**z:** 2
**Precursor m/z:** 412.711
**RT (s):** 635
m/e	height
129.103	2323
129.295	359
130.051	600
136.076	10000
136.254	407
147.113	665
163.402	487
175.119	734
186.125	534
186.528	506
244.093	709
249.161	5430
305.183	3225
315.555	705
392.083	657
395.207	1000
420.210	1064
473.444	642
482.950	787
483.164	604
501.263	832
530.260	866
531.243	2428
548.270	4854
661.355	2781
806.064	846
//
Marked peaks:
- 147.11: y1 +K
- 305.18: y3 +TG
- 420.21: y4 +D
- 548.27: y5 +Q
- 661.36: y6 +L
- 129.10: y1-H2O
- 186.13: y2-H2O
- 530.26: y5-H2O
- 531.24: y5-NH3
- 249.16: a2
- 244.09: QD internal
- 136.08: immonium Y
Candidate peptides:
- YLQDTGK (confidence 0.99)
Modifications: none | Molecular formula: C36H57N9O13 | Bonds covered: 5 of 6 | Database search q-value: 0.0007 | Protein match: Sugar ABC transporter substrate-binding protein (THSYN_02195, A0A2K8U2Y4) | Location: 254-260 | Precursor neutral mass: 823.407 Da | Residues the ladder does not order: T5-G6

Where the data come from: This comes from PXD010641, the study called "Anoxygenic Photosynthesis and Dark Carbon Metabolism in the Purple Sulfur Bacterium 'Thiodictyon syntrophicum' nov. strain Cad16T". The sample material stems from Candidatus Thiodictyon syntrophicum str. Cad16. The protease here was trypsin. Instrument used: Q Exactive. Fragmentation used: HCD.